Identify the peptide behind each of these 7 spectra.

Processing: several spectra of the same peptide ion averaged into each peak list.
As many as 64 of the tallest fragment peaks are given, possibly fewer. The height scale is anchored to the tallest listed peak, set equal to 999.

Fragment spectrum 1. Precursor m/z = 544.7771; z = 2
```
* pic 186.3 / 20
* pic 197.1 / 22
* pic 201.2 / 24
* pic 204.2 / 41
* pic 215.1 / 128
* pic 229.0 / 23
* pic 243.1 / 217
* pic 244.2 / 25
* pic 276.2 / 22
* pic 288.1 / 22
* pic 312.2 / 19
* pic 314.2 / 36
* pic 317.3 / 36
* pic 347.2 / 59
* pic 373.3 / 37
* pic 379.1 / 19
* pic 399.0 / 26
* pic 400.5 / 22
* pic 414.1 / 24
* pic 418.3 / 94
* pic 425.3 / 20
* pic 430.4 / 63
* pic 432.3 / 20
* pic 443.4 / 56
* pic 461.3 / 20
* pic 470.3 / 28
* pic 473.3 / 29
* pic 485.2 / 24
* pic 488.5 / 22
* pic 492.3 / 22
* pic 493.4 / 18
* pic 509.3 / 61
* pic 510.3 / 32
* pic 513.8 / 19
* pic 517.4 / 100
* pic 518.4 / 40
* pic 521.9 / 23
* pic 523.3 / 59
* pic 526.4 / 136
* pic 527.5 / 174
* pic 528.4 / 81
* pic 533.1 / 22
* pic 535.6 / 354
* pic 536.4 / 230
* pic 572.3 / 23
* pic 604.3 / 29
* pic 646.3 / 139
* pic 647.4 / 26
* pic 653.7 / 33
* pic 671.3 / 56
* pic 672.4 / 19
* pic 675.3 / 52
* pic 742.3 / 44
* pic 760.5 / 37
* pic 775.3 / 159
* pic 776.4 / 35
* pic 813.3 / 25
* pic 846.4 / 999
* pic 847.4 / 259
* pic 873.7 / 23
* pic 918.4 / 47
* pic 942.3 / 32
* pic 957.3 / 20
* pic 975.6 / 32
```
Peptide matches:
1. LEAEEVAAEK (0.99)
PTMs: none; Formula: C46H77N11O19; Calculated monoisotopic mass: 1087.5397 Da; Order taken from the database: L1-E2, E9-K10
Peak labels: y8 (846.4), precursor-H2O++ (535.6), y8 iso1 (847.4), b2 (243.1), y7 (775.3), y6 (646.3), a2 (215.1), y5 (517.4), y4 (418.3), y3 (347.2), b6 (671.3), b7 (742.3), y5 iso1 (518.4), b3 (314.2), y7 iso1 (776.4), y6 iso1 (647.4), b8 (813.3), b5 (572.3), y2 (276.2), b4-H2O (425.3), b6 iso1 (672.4)

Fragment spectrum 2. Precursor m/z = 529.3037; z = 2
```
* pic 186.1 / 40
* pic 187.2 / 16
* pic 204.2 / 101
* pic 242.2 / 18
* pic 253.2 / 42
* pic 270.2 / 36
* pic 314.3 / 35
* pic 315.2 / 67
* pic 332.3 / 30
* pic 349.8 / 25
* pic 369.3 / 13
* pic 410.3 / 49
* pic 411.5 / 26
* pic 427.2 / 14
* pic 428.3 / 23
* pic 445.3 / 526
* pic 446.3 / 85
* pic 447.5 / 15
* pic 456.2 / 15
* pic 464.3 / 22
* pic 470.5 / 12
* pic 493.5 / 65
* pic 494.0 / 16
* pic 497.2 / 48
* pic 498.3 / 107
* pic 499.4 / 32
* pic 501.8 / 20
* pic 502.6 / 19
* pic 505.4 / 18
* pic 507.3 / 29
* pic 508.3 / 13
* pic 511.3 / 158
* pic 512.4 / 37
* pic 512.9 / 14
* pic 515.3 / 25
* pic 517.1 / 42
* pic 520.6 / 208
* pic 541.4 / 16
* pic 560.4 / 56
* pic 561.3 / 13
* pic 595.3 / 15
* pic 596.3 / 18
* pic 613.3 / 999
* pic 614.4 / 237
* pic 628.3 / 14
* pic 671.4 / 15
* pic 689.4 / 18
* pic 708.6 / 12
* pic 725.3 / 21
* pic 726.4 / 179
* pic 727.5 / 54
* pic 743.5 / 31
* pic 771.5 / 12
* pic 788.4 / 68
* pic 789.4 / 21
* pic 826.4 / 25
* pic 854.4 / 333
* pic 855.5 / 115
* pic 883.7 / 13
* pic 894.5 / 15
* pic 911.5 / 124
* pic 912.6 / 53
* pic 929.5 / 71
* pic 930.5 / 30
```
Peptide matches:
1. LRVEDIQGK (0.99)
PTMs: none; Formula: C45H80N14O15; Calculated monoisotopic mass: 1056.5928 Da; Order taken from the database: L1-R2, V3-E4
Peak labels: b5 (613.3), y4 (445.3), b7 (854.4), b5 iso1 (614.4), precursor-H2O++ (520.6), b6 (726.4), b8 (911.5), b7 iso1 (855.5), b4 (498.3), y2 (204.2), y4 iso1 (446.3), y7 (788.4), y3-NH3 (315.2), y5 (560.4), b6 iso1 (727.5), b8 iso1 (912.6), b2-NH3 (253.2), y2-H2O (186.1), b2 (270.2), b4 iso1 (499.4), y3 (332.3), y4-NH3 (428.3), y7 iso1 (789.4), y5 iso1 (561.3)

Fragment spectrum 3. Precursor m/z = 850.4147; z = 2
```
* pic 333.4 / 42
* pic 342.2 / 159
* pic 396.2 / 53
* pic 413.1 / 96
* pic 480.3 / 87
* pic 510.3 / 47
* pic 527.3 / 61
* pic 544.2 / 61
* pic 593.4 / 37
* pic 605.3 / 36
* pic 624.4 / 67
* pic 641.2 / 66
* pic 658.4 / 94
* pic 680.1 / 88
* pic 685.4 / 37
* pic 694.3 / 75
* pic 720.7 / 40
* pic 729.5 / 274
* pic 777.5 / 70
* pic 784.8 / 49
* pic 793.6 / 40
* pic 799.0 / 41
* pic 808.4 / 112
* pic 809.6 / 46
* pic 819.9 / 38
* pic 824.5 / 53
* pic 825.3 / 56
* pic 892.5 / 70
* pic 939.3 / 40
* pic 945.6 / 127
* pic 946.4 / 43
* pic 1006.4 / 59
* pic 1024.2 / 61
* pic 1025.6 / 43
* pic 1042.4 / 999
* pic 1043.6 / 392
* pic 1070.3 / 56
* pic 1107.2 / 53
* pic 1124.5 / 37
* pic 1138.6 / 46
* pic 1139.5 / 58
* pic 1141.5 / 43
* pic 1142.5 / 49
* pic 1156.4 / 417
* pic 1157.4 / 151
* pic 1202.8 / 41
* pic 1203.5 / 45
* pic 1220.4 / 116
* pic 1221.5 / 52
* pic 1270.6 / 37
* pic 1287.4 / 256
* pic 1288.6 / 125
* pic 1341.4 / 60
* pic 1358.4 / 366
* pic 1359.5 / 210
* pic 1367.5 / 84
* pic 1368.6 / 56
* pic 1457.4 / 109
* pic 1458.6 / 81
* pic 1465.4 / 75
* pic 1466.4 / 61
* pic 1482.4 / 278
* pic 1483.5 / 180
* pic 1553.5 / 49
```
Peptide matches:
1. NQVAMNPHNTIFDAK (0.99)
PTMs: none; Formula: C73H114N22O23S; Calculated monoisotopic mass: 1698.8148 Da; Order taken from the database: N1-Q2
Peak labels: y9 (1042.4), y10 (1156.4), y9 iso1 (1043.6), y12 (1358.4), b13 (1482.4), y13++ (729.5), y11 (1287.4), y12 iso1 (1359.5), b13 iso1 (1483.5), b3 (342.2), y10 iso1 (1157.4), y8 (945.6), y11 iso1 (1288.6), b11 (1220.4), y7 (808.4), y13 (1457.4), b4 (413.1), b6 (658.4), y12++ (680.1), y4 (480.3), b12 (1367.5), y13 iso1 (1458.6), y6 (694.3), b13-NH3 (1465.4), b6-NH3 (641.2), b5 (544.2), b5-NH3 (527.3), b13-NH3 iso1 (1466.4), b9 (1006.4), y10-NH3 (1139.5), b12 iso1 (1368.6), b10 (1107.2), b11 iso1 (1221.5), b14 (1553.5), y7 iso1 (809.6), b11-NH3 (1203.5), y8 iso1 (946.4), y5 (593.4), y11-NH3 (1270.6)

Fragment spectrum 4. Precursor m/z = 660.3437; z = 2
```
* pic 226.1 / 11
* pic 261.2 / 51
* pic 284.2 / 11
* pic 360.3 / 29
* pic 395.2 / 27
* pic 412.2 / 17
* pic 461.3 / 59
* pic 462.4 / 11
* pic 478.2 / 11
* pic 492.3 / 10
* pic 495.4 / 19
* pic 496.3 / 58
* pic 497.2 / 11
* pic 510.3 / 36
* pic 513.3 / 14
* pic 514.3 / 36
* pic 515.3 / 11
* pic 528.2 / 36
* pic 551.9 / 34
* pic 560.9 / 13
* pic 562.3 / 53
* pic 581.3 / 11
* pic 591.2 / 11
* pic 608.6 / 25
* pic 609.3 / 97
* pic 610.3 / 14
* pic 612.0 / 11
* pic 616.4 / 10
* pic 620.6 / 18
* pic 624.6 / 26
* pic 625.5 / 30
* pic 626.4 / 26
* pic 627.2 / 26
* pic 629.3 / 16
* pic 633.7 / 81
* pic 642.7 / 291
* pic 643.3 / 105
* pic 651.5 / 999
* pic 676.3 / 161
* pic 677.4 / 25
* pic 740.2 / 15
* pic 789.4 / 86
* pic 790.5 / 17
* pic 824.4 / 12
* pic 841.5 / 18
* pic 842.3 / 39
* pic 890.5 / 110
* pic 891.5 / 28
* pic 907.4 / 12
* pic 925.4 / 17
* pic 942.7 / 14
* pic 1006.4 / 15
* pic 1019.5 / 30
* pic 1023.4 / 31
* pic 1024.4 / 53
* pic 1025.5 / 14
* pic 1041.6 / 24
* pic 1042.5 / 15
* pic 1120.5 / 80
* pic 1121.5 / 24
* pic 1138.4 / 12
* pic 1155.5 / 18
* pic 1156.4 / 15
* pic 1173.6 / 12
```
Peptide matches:
1. QATETINTTVNK (0.99)
PTMs: none; Formula: C54H94N16O22; Calculated monoisotopic mass: 1318.6729 Da; Order taken from the database: Q1-A2, N11-K12
Peak labels: precursor-H2O++ (651.5), y6 (676.3), y8 (890.5), y7 (789.4), y10 (1120.5), y4 (461.3), y5 (562.3), y2 (261.2), b8-NH3 (842.3), y9++ (510.3), b5-NH3 (514.3), y10-H2O++ (551.9), y9 (1019.5), y3 (360.3), y8 iso1 (891.5), y7++ (395.2), y6 iso1 (677.4), b10-H2O (1041.6), y10 iso1 (1121.5), y7 iso1 (790.5), y4 iso1 (462.4), b5-NH3 iso1 (515.3)

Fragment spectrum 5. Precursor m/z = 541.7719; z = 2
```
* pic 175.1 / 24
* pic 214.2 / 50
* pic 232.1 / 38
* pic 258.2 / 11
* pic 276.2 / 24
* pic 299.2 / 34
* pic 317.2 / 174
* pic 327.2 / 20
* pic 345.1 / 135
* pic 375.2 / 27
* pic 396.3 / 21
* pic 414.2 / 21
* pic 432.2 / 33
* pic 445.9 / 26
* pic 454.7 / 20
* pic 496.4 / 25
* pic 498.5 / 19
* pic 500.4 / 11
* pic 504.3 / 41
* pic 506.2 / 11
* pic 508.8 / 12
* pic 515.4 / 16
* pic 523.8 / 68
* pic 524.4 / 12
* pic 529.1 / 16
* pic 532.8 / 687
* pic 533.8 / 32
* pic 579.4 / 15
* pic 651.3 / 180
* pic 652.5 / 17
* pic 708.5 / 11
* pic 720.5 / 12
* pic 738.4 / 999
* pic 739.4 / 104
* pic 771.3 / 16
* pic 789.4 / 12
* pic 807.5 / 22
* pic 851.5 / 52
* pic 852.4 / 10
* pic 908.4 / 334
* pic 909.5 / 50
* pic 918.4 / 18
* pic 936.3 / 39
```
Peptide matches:
1. SSGISFEVEK (0.99)
PTMs: none; Formula: C47H75N11O18; Calculated monoisotopic mass: 1081.5292 Da; Order taken from the database: none
Peak labels: y6 (738.4), precursor-H2O++ (532.8), y8 (908.4), y5 (651.3), a4 (317.2), b4 (345.1), y6 iso1 (739.4), y7 (851.5), y8 iso1 (909.5), b3-H2O (214.2), y4 (504.3), b9 (936.3), b3 (232.1), b5 (432.2), y3 (375.2), y2 (276.2), b2 (175.1), b8 (807.5), b5-H2O (414.2), b4-H2O (327.2), b8-H2O (789.4), y7 iso1 (852.4)

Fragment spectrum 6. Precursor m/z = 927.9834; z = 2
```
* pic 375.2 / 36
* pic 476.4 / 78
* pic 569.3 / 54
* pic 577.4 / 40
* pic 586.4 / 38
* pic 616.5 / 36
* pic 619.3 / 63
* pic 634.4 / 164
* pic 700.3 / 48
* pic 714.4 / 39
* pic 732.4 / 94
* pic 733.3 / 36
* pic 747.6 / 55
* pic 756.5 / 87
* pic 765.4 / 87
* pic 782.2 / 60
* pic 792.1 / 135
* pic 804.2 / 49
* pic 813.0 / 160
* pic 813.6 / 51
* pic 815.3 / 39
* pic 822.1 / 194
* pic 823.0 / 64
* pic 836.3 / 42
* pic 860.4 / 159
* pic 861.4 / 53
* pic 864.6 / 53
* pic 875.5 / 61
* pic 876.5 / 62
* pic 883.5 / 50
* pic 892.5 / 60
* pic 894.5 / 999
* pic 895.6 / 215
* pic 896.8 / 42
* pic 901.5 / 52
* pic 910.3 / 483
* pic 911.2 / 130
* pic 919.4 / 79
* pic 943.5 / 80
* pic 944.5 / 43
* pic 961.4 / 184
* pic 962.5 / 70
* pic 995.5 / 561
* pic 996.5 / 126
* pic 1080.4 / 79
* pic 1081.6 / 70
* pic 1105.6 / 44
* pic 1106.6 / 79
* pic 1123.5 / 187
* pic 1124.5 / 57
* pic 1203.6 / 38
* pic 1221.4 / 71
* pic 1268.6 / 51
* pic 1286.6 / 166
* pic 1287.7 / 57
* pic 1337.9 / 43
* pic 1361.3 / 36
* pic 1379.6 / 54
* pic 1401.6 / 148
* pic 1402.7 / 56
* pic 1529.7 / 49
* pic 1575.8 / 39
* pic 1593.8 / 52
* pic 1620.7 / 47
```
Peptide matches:
1. IVIQDYQTPYGTTLSR (0.99)
PTMs: none; Formula: C83H131N21O27; Calculated monoisotopic mass: 1853.9523 Da; Order taken from the database: I1-V2, P9-Y10, S15-R16
Peak labels: y8 (894.5), y9 (995.5), y8 iso1 (895.6), y14++ (822.1), y10 (1123.5), b8 (961.4), y11 (1286.6), y6 (634.4), y14-H2O++ (813.0), b7 (860.4), y12 (1401.6), y9 iso1 (996.5), b6 (732.4), y13-H2O++ (756.5), y13++ (765.4), b8-H2O (943.5), y10-NH3 (1106.6), b8 iso1 (962.5), y8-H2O (876.5), y10 iso1 (1124.5), y11 iso1 (1287.7), y12 iso1 (1402.7), b5 (569.3), b12 (1379.6), b7 iso1 (861.4), b14 (1593.8), y11-H2O (1268.6), y13 (1529.7), y10-H2O (1105.6), y5 (577.4), b6-H2O (714.4), b14-H2O (1575.8), b10-H2O (1203.6), y3 (375.2), b6 iso1 (733.3)

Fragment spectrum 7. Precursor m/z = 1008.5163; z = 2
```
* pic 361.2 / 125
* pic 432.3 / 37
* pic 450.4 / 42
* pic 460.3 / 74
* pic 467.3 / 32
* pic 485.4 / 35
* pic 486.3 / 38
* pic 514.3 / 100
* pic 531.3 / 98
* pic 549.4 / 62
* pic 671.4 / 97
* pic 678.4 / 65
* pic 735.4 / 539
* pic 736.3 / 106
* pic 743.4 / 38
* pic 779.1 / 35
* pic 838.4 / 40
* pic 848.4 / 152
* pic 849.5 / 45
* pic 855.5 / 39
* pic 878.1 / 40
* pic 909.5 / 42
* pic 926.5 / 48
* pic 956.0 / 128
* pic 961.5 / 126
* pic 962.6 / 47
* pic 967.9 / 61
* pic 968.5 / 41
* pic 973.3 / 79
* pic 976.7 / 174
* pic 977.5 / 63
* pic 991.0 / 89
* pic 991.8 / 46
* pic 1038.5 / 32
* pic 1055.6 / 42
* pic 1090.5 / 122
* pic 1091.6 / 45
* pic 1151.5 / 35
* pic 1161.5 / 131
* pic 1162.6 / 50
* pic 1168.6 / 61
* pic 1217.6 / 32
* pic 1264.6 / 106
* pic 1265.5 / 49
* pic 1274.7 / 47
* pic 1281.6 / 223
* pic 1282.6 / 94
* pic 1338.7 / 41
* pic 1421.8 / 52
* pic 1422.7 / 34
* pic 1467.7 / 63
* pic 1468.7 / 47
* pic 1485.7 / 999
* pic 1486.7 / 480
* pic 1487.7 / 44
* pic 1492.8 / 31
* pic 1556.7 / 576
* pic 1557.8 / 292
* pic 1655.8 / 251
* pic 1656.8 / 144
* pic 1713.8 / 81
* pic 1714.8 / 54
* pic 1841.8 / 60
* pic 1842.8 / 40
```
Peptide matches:
1. M[Oxidation]NVVAPNLAELIGEM[Oxidation]VGAR (0.99)
PTMs: oxidation on M1 and oxidation on M15; Formula: C85H146N24O28S2; Calculated monoisotopic mass: 2015.0180 Da; Order taken from the database: M1-N2, P6-N7, M15-V16, G17-A18
Peak labels: y14 (1485.7), y15 (1556.7), y7 (735.4), y14 iso1 (1486.7), y15 iso1 (1557.8), y16 (1655.8), b12 (1281.6), y8 (848.4), y16 iso1 (1656.8), y11 (1161.5), y9 (961.5), b3 (361.2), y10 (1090.5), b12-NH3 (1264.6), y7 iso1 (736.3), b5-NH3 (514.3), b5 (531.3), b12 iso1 (1282.6), b16 (1713.8), b4 (460.3), y6 (678.4), y5 (549.4), b11 (1168.6), b18 (1841.8), b16 iso1 (1714.8), y11 iso1 (1162.6), b12-NH3 iso1 (1265.5), b9 (926.5), y9 iso1 (962.6), y12 (1274.7), y8 iso1 (849.5), y10 iso1 (1091.6), b10 (1055.6), b9-NH3 (909.5), b13 (1338.7), b18 iso1 (1842.8), y17++ (878.1), b8-NH3 (838.4), b8 (855.5), y14++ (743.4), a4 (432.3), b11-NH3 (1151.5), y15++ (779.1), b10-NH3 (1038.5)

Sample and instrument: Organism(s): Schizosaccharomyces pombe. For these spectra the fragmentation method was CID. Low-resolution MS/MS; allow 0.5 m/z on fragment masses.